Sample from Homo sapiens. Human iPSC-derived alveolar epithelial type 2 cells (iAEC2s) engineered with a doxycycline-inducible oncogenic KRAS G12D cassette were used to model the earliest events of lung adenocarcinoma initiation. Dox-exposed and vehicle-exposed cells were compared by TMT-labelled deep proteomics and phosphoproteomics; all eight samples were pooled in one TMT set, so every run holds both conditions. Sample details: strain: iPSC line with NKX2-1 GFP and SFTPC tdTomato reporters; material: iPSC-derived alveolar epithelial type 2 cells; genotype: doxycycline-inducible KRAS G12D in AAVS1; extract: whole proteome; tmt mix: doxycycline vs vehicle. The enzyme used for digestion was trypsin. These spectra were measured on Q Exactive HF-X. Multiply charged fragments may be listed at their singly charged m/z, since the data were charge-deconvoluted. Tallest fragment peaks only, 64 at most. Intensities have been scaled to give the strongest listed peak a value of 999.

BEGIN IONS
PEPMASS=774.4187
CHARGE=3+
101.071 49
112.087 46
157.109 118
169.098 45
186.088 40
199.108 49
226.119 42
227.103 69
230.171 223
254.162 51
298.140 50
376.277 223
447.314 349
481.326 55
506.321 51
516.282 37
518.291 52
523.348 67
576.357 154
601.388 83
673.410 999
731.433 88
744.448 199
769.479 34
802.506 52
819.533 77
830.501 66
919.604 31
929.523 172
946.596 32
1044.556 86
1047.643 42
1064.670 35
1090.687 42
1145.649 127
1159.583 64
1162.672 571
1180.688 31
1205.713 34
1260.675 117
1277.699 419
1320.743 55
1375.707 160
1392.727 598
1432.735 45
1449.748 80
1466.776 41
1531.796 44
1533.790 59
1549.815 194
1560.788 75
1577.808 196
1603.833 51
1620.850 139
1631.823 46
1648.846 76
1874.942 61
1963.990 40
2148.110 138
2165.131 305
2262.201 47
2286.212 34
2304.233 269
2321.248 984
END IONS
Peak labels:
m/z 376.277: y1
m/z 447.314: y2
m/z 576.357: y3
m/z 673.410: y4
m/z 744.448: y5
m/z 929.523: y7
m/z 1044.556: y8
m/z 1159.583: y9
m/z 2165.131: y18
m/z 254.162: b2
m/z 523.348: b4
m/z 946.596: b8
m/z 1047.643: b9
m/z 1162.672: b10
m/z 1277.699: b11
m/z 1392.727: b12
m/z 1449.748: b13
m/z 1577.808: b14
m/z 1648.846: b15
m/z 1874.942: b17
m/z 2148.110: y18-17
m/z 506.321: b4-17
m/z 731.433: b6-17
m/z 830.501: b7-17
m/z 1145.649: b10-17
m/z 1260.675: b11-17
m/z 1375.707: b12-17
m/z 1560.788: b14-17
m/z 1631.823: b15-17
m/z 1549.815: a14
m/z 1620.850: a15
m/z 2321.248: precursor
m/z 169.098: int. AP
m/z 186.088: int. GQ
m/z 199.108: int. PE-28
m/z 226.119: int. PQ
m/z 227.103: int. PE
m/z 298.140: int. APE
m/z 101.071: imm(Q)
m/z 112.087: imm(R-17)
m/z 230.171: whole tag
Ranked matches:
1. RPLRPQVVTDDDGQAPEAK[TMT6plex] | very strong, 99%
Formula: C96[13C]4H166N29[15N]O33 | Mass error: +0.2 ppm | From protein: Adipocyte plasma membrane-associated protein (APMAP, Q9HDC9) | Protein positions: 11-29 | Organism: Homo sapiens | Neutral mass: 2320.234 Da